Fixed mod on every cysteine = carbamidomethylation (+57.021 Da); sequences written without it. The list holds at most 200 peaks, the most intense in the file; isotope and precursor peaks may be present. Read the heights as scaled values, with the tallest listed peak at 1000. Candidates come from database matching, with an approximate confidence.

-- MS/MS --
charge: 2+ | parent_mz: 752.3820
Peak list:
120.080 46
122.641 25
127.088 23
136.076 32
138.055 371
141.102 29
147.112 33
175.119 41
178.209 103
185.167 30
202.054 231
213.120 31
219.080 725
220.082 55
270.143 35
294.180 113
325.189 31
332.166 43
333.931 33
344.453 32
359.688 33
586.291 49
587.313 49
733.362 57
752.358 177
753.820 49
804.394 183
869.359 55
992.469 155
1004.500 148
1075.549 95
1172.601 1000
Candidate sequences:
1) AM(+15.99)IPATVAFYEFK (confidence 99%)
Monoisotopic mass: 1502.7479 Da | Share of listed intensity explained: 64% | Cleavages seen: 9 of 12 | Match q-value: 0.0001 | Source protein: MMS19 nucleotide excision repair protein (LOC113505769, A0A7E5WW46) | Protein's organism: Trichoplusia ni | Measured neutral mass: 1502.749 Da | Residues whose order the peaks leave open: A1-M2, T6-V7, Y10-E11
Identified fragments:
ion	m/z
F immonium	120.080
Y immonium	136.076
y1+	147.112
b2+	219.080
b2+ isotope	220.082
PAT internal	270.143
y2+	294.180
b3+	332.166
y4+	586.291
y5+	733.362
y6+	804.394
y8+	1004.500
y9+	1075.549
y10+	1172.601

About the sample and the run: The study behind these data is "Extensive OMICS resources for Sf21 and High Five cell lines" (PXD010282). The study covers Spodoptera frugiperda and Trichoplusia ni. Proteins were cut into peptides with trypsin. Processing: isotope clusters collapsed and converted to charge 1; other peaks left as measured.